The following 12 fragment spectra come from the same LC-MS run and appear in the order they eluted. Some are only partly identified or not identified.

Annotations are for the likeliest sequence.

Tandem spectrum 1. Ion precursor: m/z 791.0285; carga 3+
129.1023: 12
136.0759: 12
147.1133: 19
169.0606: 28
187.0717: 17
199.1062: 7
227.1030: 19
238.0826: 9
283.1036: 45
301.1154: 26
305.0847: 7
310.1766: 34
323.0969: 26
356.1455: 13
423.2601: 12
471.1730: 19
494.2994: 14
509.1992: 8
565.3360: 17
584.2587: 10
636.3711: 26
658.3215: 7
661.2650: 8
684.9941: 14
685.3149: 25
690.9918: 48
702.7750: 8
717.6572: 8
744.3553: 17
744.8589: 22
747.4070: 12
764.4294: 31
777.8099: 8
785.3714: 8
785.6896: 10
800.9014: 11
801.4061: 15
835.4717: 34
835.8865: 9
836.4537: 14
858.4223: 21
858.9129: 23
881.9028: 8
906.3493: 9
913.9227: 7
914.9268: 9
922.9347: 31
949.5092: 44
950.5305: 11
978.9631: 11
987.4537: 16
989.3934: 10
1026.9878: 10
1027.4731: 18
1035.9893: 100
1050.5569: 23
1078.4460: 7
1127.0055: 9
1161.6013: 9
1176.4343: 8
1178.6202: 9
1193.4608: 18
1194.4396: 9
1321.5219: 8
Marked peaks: y1 (147.11); y2 (310.18); y3 (423.26); y4 (494.30); y5 (565.34); y6 (636.37); y7 (764.43); y8 (835.47); y9 (949.51); y10 (1050.56); y11 (1178.62); y12++ (658.32); y14++ (744.36); y15++ (800.90); y16++ (858.42); y17++ (922.93); y18++ (987.45); y19++ (1035.99); y19+++ (690.99); b2 (187.07); b3 (301.12); b11 (1193.46); b12 (1321.52); y1-H2O (129.10); y7-NH3 (747.41); y11-NH3 (1161.60); y13-NH3++ (685.31); y17-H2O++ (913.92); y18-NH3++ (978.96); y19-H2O++ (1026.99); y19-NH3++ (1027.47); b2-H2O (169.06); b3-H2O (283.10); b5-H2O (509.20); b11-NH3 (1176.43); internal PE-CO (199.11); internal PE (227.10); internal PEE (356.15); internal PEED (471.17); internal PEEDI (584.26); imm. Y (136.08); y14++ isotope (744.86); y15++ isotope (801.41)
Shortlist: {"EGNPEEDITADQTNAQAAALYK with a sodium ion in place of a proton (+21.982 Da) (unlocalised)": 0.90}
Protein match: Macrophage-capping protein (Capg, Q99LB4); Residues: 233-254

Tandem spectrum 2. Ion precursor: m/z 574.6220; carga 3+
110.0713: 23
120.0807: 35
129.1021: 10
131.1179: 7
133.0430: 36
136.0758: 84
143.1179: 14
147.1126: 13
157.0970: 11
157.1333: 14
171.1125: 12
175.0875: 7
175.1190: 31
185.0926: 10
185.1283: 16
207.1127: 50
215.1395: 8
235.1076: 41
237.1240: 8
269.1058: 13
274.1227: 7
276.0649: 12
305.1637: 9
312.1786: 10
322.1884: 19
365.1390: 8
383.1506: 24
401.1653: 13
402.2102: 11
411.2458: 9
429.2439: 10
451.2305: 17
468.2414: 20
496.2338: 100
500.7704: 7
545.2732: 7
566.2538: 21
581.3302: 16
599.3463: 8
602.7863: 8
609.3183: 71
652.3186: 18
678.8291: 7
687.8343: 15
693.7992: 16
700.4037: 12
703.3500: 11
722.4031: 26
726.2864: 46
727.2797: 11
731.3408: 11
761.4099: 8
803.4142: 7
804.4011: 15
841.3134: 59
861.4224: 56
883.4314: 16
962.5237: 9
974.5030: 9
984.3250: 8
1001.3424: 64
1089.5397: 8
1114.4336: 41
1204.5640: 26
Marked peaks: y1 (175.12); y2 (312.18); y3 (411.25); y5 (703.35); y6 (804.40); y8 (974.50); y9 (1089.54); y9++ (545.27); y10 (1204.56); y10++ (602.79); y11++ (652.32); y12++ (687.83); b2 (235.11); b8 (861.42); y12-H2O++ (678.83); a2 (207.11); internal AVN[+0.9840]D (401.17); imm. H (110.07); imm. Y (136.08)
Shortlist: {"YAIAVN[+0.9840]DLGTEYVHR": 0.99}
PTMs: deamidation on N6; Elemental formula: C77H116N20O25; Calculated mass: 1720.8420 Da; Share of listed intensity explained: 33%; Cleavages seen: 12 of 14; Protein match: Glutaminase kidney isoform, mitochondrial (Gls, D3Z7P3); Residues: 298-312

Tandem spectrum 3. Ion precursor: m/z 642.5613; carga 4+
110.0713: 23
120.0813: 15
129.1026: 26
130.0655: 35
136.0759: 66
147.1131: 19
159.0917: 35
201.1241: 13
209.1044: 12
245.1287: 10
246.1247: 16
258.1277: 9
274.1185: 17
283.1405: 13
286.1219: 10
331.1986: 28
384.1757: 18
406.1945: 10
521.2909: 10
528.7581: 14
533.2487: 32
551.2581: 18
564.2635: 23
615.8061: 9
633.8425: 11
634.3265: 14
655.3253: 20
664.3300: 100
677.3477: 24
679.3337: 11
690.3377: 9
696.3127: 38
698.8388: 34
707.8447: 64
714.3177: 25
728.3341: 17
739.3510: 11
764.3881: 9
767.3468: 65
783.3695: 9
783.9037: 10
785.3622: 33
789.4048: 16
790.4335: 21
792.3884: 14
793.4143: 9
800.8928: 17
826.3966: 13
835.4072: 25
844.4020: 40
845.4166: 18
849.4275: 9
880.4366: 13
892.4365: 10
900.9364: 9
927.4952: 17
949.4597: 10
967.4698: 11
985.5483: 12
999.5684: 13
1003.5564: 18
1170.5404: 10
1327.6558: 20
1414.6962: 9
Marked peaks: -
Shortlist: none found

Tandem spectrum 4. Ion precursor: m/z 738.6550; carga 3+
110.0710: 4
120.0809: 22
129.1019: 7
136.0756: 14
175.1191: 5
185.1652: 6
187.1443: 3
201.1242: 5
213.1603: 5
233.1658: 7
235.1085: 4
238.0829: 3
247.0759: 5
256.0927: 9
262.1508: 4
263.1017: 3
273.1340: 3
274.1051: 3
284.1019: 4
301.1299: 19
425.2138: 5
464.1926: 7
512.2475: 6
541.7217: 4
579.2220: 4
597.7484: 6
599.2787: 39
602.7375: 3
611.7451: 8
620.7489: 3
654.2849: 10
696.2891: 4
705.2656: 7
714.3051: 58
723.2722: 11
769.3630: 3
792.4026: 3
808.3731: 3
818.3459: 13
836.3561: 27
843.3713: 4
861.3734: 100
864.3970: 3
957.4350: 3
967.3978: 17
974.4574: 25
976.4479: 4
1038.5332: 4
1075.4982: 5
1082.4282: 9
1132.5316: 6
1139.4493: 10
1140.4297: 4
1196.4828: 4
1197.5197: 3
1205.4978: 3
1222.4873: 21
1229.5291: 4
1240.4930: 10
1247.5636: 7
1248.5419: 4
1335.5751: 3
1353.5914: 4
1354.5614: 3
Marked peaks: y1 (175.12); y2 (262.15); y3 (425.21); y4 (512.25); y5 (599.28); y6 (714.31); y7 (861.37); y8 (974.46); y9 (1075.50); y10 (1132.53); y11 (1247.56); b2 (301.13); b3 (464.19); b4 (579.22); b6 (723.27); b7 (836.36); b8 (967.40); b9 (1082.43); b9++ (541.72); b10 (1139.45); b11 (1240.49); b11++ (620.75); y6-H2O (696.29); y7-H2O (843.37); y8-NH3 (957.44); b6-H2O (705.27); b7-H2O (818.35); b11-H2O (1222.49); b11-H2O++ (611.75); b12-H2O (1335.58); a2 (273.13); internal SL (201.12); internal FD-CO (235.11); internal MD (247.08); internal DGT-H2O (256.09); internal FD (263.10); internal DGT (274.11); imm. H (110.07); imm. F (120.08); imm. Y (136.08)
Shortlist: {"YHYN[+0.9840]GSLMDGTLFDSSYSR": 0.99}
PTMs: deamidation on N4; Elemental formula: C97H136N24O34S; Calculated mass: 2212.9371 Da; Share of listed intensity explained: 83%; Cleavages seen: 16 of 18; Protein match: Peptidyl-prolyl cis-trans isomerase FKBP10 (Fkbp10, Q61576); Residues: 290-308

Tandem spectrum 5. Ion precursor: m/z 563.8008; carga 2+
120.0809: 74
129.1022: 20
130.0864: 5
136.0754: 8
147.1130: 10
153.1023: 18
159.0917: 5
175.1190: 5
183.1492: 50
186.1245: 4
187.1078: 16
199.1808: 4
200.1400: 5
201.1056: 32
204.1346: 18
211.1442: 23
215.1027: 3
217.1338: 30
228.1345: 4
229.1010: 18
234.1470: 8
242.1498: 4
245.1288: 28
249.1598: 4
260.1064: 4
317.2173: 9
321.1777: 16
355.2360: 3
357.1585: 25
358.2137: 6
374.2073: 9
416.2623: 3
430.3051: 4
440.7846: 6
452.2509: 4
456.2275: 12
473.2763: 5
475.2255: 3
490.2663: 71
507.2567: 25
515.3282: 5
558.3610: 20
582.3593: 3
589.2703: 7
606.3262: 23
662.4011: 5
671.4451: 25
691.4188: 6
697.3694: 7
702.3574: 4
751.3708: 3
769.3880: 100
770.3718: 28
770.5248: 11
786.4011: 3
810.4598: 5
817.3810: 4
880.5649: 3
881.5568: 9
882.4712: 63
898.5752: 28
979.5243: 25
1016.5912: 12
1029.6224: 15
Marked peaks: y1 (147.11); y2 (234.15); y3 (321.18); y4 (507.26); y5 (606.33); y6 (769.39); y7 (882.47); y8 (979.52); y8++ (490.27); b2 (245.13); b3 (358.21); y1-H2O (129.10); y1-NH3 (130.09); y6-H2O (751.37); a2 (217.13); internal PI-CO (183.15); internal PI (211.14); internal PIY (374.21); internal PIYV (473.28); imm. F (120.08); imm. Y (136.08); imm. W (159.09)
Shortlist: {"FPIYVWSSK": 0.99}
PTMs: none; Elemental formula: C57H79N11O13; Calculated mass: 1125.5859 Da; Share of listed intensity explained: 60%; Cleavages seen: 8 of 8; Protein match: Endoplasmin (Hsp90b1, P08113); Residues: 277-285; Peptide ends: one end was not made by the enzyme

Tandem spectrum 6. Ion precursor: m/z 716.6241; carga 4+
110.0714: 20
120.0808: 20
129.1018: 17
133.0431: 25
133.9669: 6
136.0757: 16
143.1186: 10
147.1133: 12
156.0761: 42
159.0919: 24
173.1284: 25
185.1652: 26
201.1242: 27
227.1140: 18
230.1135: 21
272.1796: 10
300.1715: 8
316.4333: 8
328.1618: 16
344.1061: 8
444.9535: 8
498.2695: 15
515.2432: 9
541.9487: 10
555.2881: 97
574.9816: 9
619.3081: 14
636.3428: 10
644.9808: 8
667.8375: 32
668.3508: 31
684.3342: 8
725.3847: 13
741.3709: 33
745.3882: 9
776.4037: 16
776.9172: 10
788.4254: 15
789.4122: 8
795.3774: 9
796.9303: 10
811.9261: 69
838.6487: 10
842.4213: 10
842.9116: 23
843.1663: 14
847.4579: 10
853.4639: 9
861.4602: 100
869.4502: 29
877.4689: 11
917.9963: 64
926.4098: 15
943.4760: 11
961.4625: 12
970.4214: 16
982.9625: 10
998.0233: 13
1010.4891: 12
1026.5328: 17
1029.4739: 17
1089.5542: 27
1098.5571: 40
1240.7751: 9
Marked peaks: y1 (156.08); y2 (227.11); y3 (328.16); y5 (498.27); y6 (555.29); y8 (725.38); y10 (869.45); y11 (1029.47); y11++ (515.24); b2 (300.17); b12++ (776.40); b13++ (811.93); b14++ (861.46); b15++ (918.00); b16++ (998.02); b17++ (1026.53); b19++ (1098.56); b21+++ (789.41); b19-H2O++ (1089.55); a2 (272.18); imm. H (110.07); imm. C(cam) (133.04); imm. Y (136.08); imm. W (159.09)
Shortlist: {"WLLQHTEYRPQVAVIC[+57.0215]GSGLGGLTAH": 0.99}
PTMs: carbamidomethylation on C16; Elemental formula: C128H199N37O36S; Calculated mass: 2862.4599 Da; Share of listed intensity explained: 56%; Cleavages seen: 14 of 25; Peptide ends: one end was not made by the enzyme

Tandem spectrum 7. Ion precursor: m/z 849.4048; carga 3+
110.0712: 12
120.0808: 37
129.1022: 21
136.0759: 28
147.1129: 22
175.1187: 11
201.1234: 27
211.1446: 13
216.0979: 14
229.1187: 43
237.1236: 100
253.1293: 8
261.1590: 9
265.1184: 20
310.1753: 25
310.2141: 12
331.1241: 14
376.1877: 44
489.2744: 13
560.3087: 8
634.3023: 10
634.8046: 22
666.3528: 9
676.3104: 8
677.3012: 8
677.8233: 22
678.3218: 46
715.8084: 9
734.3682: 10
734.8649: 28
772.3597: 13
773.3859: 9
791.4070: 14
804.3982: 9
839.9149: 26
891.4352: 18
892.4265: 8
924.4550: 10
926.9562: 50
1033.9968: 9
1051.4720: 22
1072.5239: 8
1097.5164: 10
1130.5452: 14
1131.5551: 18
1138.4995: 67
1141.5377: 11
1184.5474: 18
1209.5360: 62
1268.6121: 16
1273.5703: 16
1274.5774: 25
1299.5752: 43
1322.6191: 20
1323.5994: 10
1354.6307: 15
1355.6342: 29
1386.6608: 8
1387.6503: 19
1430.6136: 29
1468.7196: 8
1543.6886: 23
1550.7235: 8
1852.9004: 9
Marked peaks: y1 (147.11); y9 (1097.52); y10 (1184.55); y11 (1299.58); y12 (1430.61); y12++ (715.81); y13 (1543.69); y13++ (772.36); y16 (1852.90); y16++ (926.96); y18++ (1034.00); y20++ (1141.54); b2 (265.12); y1-H2O (129.10); a2 (237.12); internal VPL (310.21); internal NTD (331.12); imm. F (120.08); imm. Y (136.08)
Shortlist: {"TYNTDVPLVLMN[+0.9840]SFNTDEDTKK": 0.90}
PTMs: deamidation on N12; Elemental formula: C110H172N26O41S; Calculated mass: 2545.1894 Da; Share of listed intensity explained: 36%; Cleavages seen: 9 of 21; Protein match: UTP--glucose-1-phosphate uridylyltransferase (Ugp2, Q91ZJ5); Residues: 152-173

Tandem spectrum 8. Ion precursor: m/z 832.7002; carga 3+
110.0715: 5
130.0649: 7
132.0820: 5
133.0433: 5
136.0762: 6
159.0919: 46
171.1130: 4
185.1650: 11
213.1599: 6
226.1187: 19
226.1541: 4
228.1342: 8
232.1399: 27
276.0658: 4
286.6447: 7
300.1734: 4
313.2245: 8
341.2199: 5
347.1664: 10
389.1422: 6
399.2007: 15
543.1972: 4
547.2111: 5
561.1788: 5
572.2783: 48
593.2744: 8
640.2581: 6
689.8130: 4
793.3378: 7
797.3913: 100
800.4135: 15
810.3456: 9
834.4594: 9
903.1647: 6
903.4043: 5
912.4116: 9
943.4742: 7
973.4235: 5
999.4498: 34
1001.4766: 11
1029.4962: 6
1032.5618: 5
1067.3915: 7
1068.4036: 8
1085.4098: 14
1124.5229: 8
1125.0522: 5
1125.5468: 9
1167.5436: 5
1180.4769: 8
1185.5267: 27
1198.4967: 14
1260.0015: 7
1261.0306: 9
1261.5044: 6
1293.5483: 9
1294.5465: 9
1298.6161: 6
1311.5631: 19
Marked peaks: y2 (232.14); y3 (347.17); y5 (572.28); y5++ (286.64); y7 (797.39); y7++ (399.20); y8 (912.41); y9 (999.45); y10 (1185.53); y10++ (593.27); y11 (1298.62); b2 (226.12); b8 (810.35); b10 (1085.41); b11 (1198.50); b12 (1311.56); b10-H2O (1067.39); b11-H2O (1180.48); b12-H2O (1293.55); b12-NH3 (1294.55); internal C[+57.0215]D (276.07); internal LW (300.17); imm. C(cam) (133.04); imm. W (159.09); b10-H2O isotope (1068.40)
Shortlist: {"QPPDSGPMC[+57.0215]DLLWSDPQPQN[+0.9840]GR": 0.99}
PTMs: carbamidomethylation on C9 and deamidation on N20; Elemental formula: C105H158N30O37S2; Calculated mass: 2495.0846 Da; Share of listed intensity explained: 67%; Cleavages seen: 11 of 21; Protein match: Serine/threonine-protein phosphatase 5 (Ppp5c, Q60676); Residues: 374-395

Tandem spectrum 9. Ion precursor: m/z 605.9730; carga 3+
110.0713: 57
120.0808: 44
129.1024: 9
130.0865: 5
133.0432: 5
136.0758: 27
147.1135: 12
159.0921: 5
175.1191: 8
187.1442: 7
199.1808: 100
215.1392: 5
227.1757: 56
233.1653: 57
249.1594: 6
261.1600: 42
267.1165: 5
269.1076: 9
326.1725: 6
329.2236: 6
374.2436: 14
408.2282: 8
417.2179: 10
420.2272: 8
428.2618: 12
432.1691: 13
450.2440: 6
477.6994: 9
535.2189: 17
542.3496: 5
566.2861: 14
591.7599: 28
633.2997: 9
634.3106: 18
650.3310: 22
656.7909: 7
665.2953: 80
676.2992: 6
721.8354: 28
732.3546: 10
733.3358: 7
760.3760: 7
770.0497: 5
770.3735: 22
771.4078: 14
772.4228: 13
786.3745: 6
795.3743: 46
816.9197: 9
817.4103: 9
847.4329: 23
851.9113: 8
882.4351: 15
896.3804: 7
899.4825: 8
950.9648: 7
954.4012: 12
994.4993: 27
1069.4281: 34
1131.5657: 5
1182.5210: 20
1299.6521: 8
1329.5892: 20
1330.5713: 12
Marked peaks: y1 (175.12); y3 (417.22); y5 (633.30); y8 (954.40); y8++ (477.70); y9 (1069.43); y9++ (535.22); y10 (1182.52); y10++ (591.76); y11 (1329.59); y11++ (665.30); y12++ (721.84); y13++ (795.37); y14++ (851.91); b2 (227.18); b3 (374.24); y13-H2O++ (786.37); a2 (199.18); internal LF-CO (233.17); internal LF (261.16); internal FIF (408.23); imm. H (110.07); imm. F (120.08)
Shortlist: {"ILFIFIDSD[-18.0106]HTDNQR": 0.40, "ILFIFIDS[-18.0106]DHTDNQR": 0.40}
Too few site-determining ions to place the modification firmly.

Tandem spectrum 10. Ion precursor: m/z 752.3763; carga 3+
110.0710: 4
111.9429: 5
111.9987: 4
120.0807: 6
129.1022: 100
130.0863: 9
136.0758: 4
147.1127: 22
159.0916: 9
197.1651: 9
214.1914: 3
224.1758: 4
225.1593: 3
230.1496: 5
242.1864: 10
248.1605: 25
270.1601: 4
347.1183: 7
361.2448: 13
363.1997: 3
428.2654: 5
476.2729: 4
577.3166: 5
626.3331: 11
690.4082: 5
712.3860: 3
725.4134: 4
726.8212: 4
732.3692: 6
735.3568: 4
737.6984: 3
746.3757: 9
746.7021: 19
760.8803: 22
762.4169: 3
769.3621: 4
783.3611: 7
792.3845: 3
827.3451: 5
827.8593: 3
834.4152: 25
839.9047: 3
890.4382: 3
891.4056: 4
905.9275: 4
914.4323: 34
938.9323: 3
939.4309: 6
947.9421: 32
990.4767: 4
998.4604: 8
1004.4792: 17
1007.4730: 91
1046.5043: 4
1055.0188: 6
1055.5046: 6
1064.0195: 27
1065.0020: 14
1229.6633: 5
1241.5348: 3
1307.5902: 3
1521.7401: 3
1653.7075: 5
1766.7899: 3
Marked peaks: y1 (147.11); y2 (248.16); y3 (361.24); y4 (476.27); y5 (577.32); y6 (690.41); y12 (1229.66); y14++ (732.37); y15++ (760.88); y16++ (834.42); y17++ (914.43); y18++ (1007.47); y19++ (1064.02); b2 (242.19); b3 (428.27); b5 (735.36); b6 (792.38); b11 (1241.53); b13++ (726.82); b14++ (783.36); b15++ (839.90); b16++ (890.44); b17++ (947.94); b18++ (1004.48); b19++ (1055.02); y1-H2O (129.10); y1-NH3 (130.09); y2-H2O (230.15); y17-NH3++ (905.93); y18-H2O++ (998.46); y19-NH3++ (1055.50); b2-H2O (224.18); b2-NH3 (225.16); b17-H2O++ (938.93); b17-NH3++ (939.43); b19-NH3++ (1046.50); a2 (214.19); precursor-H2O+++ (746.38); precursor-NH3+++ (746.70); internal WC[+57.0215] (347.12); imm. F (120.08); imm. W (159.09)
Shortlist: {"KIWC[+57.0215]FGPDGTGPNILTDITK and a sodium ion in place of a proton (+21.982 Da), position not fixed by the fragments": 0.90}
Protein match: Elongation factor 2 (Eef2, P58252); Residues: 648-667

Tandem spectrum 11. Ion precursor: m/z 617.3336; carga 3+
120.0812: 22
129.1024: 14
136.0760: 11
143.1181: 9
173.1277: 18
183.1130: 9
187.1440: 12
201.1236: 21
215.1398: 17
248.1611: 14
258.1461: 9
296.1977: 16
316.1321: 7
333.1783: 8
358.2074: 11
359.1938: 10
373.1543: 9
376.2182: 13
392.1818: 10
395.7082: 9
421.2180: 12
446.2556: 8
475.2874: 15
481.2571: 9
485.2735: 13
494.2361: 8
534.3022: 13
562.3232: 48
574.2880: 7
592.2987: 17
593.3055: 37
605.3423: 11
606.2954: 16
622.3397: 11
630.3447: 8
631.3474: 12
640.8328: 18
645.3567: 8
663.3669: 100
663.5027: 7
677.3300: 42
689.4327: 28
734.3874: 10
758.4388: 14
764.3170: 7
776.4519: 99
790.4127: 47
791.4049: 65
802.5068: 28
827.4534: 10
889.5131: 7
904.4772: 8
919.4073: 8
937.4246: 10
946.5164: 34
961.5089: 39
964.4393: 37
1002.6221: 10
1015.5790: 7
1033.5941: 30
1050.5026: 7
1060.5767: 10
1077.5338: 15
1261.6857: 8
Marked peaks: y3 (333.18); y4 (446.26); y5 (606.30); y6 (677.33); y7 (790.41); y7++ (395.71); y9 (946.52); b4 (421.22); b5 (534.30); b6 (605.34); b7 (734.39); b8 (791.40); b9 (904.48); b10 (961.51); b10++ (481.26); b11 (1060.58); y1-H2O (129.10); y2-H2O (258.15)
Shortlist: {"[+26.0157]-VSHALAEGLGVIAC[+57.0215]IGEK": 0.30}

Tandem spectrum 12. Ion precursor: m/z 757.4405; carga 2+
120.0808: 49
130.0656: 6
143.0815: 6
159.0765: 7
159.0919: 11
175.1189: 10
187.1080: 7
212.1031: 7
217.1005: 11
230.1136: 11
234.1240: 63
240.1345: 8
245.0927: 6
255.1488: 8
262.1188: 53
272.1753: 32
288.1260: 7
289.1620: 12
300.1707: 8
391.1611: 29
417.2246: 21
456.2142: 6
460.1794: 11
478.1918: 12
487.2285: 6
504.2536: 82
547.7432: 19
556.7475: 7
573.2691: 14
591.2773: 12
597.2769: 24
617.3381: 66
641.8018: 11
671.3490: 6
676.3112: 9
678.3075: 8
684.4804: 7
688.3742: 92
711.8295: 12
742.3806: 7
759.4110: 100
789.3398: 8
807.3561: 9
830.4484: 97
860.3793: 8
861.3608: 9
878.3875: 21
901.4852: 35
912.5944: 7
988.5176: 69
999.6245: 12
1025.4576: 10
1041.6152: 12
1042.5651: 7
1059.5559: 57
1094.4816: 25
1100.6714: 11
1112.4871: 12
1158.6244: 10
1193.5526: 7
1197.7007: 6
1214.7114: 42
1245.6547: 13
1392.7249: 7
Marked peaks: y1 (175.12); y6 (684.48); y8 (912.59); y9 (999.62); y10 (1100.67); y11 (1214.71); b2 (300.17); y11-NH3 (1197.70); a2 (272.18); imm. W (159.09)
Shortlist: {"WINTSDIILIGLR": 0.75}

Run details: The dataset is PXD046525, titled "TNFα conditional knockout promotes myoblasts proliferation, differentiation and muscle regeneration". The sample comes from Mus musculus. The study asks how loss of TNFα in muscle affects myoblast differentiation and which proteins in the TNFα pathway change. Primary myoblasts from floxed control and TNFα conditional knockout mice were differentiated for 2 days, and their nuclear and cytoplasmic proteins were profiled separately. Protease: trypsin. Setup: Orbitrap Exploris 480, HCD.